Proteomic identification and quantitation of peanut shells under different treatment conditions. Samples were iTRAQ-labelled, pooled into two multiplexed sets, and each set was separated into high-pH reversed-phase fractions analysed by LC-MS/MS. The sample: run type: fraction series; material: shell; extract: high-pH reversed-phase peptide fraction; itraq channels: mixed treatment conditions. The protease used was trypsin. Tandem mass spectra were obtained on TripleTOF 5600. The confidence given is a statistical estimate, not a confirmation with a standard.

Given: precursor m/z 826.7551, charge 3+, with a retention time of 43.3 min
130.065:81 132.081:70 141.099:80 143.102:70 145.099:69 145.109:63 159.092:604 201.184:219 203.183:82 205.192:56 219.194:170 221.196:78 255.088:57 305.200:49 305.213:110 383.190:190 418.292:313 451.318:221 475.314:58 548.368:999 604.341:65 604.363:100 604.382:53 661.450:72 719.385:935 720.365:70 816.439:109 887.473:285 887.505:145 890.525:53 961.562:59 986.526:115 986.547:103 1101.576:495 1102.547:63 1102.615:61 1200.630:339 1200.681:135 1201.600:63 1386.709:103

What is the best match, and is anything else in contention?
#1 [+304.2054]-IGEDPAVDVWMADNLPK[+304.2054] (confidence 99%)

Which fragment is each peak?
imm(W) 159.092 | intact tag 305.213 | internal-DPAV 383.190 | b(1) 418.292 | y(1) 451.318 | b(2) 475.314 | y(2) 548.368 | b(3) 604.363 | y(3) 661.450 | b(4) 719.385 | b(5) 816.439 | b(6) 887.473 | y(5) 890.525 | y(6) 961.562 | b(7) 986.547 | b(8) 1101.576 | b(9) 1200.630 | b(10) 1386.709

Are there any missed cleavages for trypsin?
No, none.

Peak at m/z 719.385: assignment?
What appears at m/z 719.385 is b(4), namely the first 4 residues (IGED), charge 1+.